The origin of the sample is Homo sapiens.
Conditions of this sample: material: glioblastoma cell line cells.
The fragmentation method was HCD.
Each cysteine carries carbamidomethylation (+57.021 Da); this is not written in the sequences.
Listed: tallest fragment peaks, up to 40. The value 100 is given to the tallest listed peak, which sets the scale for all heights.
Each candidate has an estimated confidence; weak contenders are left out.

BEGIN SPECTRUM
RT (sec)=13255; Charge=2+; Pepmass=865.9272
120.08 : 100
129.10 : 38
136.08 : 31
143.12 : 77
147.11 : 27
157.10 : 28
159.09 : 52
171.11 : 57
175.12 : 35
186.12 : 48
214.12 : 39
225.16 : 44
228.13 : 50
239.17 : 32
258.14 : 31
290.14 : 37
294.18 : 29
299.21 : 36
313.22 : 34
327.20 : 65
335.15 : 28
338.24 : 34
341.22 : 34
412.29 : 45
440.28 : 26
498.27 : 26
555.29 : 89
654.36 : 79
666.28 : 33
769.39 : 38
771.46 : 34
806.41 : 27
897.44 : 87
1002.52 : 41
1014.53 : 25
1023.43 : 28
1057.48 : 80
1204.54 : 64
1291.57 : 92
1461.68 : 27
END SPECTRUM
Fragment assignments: [(147.11, "y1 +K"), (294.18, "y2 +F"), (498.27, "y4 +GF"), (555.29, "y5 +G"), (654.36, "y6 +V"), (769.39, "y7 +D"), (897.44, "y9 +GA"), (1057.48, "y10 +C"), (1204.54, "y11 +F"), (1291.57, "y12 +S"), (1461.68, "y14 +GL"), (171.11, "b2 +GL"), (327.20, "b4 +VG"), (440.28, "b5 +L"), (129.10, "y1-H2O"), (143.12, "a2"), (299.21, "a4"), (412.29, "a5"), (157.10, "internal VG"), (214.12, "internal VGG"), (258.14, "internal GLS"), (120.08, "Imm-F")]
Match: GLVGLSFCGADVGGFFK [0.99]
Modifications: only the fixed ones | Molecular formula: C80H119N19O22S | Error: -5.7 ppm | Protein match: Neutral alpha-glucosidase AB (GANAB, Q14697) | Residues: 637-653 | Species: Homo sapiens | Neutral mass: 1729.840 Da | Order not shown by the fragments: G1-L2, G9-A10, G14-F15